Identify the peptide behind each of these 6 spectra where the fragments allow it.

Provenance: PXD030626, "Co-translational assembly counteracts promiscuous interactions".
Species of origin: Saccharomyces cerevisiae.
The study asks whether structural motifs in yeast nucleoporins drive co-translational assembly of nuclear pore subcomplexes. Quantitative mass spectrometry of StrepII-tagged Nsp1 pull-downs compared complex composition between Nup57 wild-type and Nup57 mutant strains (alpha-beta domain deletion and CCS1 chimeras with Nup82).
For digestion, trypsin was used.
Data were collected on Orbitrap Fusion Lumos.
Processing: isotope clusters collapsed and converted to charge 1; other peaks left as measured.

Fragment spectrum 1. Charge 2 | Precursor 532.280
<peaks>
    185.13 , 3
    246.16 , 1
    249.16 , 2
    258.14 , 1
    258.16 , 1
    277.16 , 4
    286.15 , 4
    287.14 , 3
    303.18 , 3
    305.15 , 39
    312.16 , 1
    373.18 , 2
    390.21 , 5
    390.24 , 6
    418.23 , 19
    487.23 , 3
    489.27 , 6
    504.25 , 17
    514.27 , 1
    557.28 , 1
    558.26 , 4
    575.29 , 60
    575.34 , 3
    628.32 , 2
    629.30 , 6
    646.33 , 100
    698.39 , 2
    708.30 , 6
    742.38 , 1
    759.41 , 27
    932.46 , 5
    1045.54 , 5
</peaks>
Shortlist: no confident match

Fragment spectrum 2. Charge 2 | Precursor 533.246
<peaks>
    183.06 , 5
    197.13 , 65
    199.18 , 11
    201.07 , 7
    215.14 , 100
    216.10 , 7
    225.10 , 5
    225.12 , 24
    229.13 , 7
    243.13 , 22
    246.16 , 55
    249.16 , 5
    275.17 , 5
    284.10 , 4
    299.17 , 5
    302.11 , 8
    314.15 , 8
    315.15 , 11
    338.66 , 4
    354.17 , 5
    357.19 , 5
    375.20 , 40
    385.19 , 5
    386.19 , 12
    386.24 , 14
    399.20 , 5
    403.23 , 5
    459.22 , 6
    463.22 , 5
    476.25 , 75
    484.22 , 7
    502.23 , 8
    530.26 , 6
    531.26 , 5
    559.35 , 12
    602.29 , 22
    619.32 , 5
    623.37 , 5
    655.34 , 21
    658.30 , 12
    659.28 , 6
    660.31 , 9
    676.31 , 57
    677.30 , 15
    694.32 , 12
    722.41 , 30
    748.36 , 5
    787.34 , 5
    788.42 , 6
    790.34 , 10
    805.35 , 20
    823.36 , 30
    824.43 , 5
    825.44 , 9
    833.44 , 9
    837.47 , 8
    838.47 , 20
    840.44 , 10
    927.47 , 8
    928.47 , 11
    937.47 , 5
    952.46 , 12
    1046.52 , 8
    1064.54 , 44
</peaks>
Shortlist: no reliable match

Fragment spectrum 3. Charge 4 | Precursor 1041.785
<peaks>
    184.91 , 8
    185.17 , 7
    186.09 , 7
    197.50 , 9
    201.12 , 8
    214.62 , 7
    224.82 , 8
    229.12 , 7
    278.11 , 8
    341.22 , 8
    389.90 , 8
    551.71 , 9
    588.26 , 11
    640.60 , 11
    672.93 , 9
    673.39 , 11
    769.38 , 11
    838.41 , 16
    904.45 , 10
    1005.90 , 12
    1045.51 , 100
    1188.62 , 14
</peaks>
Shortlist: no confident match

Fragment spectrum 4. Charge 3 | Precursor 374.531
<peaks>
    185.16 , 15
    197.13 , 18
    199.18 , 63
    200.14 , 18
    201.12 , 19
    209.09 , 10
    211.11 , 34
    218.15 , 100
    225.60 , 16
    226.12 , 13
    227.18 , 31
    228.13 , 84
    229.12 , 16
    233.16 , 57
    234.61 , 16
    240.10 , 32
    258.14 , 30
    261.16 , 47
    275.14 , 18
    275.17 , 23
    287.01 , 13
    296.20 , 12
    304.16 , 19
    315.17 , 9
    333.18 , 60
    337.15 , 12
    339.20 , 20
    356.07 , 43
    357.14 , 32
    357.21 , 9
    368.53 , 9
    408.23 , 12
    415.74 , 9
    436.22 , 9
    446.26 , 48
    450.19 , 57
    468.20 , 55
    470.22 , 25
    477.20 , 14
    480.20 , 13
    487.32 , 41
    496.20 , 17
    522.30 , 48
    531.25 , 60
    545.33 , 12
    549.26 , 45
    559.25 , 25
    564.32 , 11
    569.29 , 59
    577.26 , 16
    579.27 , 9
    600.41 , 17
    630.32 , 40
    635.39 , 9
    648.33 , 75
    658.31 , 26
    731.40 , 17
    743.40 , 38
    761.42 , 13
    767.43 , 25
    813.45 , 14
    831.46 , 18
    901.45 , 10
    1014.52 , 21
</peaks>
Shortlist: unassigned

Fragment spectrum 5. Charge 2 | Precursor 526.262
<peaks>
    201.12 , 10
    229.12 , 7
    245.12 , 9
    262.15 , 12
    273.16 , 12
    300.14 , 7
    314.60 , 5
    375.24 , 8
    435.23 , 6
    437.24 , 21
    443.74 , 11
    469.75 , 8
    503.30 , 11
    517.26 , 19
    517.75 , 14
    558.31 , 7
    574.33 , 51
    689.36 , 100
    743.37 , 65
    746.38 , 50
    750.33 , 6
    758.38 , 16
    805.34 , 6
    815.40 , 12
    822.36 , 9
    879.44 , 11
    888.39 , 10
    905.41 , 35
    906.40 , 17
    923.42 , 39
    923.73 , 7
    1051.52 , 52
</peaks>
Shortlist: no confident match

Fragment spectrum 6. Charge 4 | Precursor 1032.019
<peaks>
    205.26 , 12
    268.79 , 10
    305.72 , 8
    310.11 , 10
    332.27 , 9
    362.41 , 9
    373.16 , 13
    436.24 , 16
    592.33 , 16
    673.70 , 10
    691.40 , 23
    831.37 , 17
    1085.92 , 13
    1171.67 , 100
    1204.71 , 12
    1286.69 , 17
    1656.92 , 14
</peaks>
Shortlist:
#1 DTLNAMNAPLQGYPTELFPM[+15.9949]QLYTLDPLGNVVGVTSTK [about even]
Peaks accounted for: 373.16 int(PM[+15.9949]Q) | 436.24 y4 | 592.33 y6 | 691.40 y7 | 831.37 b8 | 1171.67 y12 | 1286.69 y13